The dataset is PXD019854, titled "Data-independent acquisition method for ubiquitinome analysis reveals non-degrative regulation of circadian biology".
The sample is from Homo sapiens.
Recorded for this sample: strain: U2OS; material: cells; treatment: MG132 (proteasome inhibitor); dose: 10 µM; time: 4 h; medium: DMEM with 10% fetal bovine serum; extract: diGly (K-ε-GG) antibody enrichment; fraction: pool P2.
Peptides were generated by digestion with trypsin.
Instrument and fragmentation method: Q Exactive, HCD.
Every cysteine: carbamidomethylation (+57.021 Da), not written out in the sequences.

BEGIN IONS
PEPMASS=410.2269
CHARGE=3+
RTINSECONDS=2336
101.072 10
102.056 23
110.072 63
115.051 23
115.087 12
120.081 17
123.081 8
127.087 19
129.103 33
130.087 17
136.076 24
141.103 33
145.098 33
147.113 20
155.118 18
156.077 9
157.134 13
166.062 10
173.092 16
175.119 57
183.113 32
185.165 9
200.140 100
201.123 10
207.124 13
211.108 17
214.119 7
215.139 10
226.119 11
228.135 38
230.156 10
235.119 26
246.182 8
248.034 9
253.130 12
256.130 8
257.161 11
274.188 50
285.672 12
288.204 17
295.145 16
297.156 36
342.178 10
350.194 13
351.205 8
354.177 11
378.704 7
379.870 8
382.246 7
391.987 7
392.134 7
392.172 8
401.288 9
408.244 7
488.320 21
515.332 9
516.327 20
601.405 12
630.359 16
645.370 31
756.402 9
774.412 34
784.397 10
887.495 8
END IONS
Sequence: NLNLEEK[GG]VR
Est. probability: 0.99
Next best: none in contention
PTMs: a diglycine remnant of ubiquitin on K7
Elemental formula: C51H89N17O18
Monoisotopic mass: 1227.6571 Da
Mass error: +1.4 ppm
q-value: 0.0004
Protein match: Dynactin subunit 1 (DCTN1, Q14203)
Species: Homo sapiens
Identified fragments: 175.119 y1; 274.188 y2; 516.327 y3; 645.370 y4; 774.412 y5; 887.495 y6; 228.135 b2; 342.178 b3; 257.161 y2-NH3; 756.402 y5-H2O; 378.704 y5-H2O++; 211.108 b2-NH3; 200.140 a2; 102.056 imm E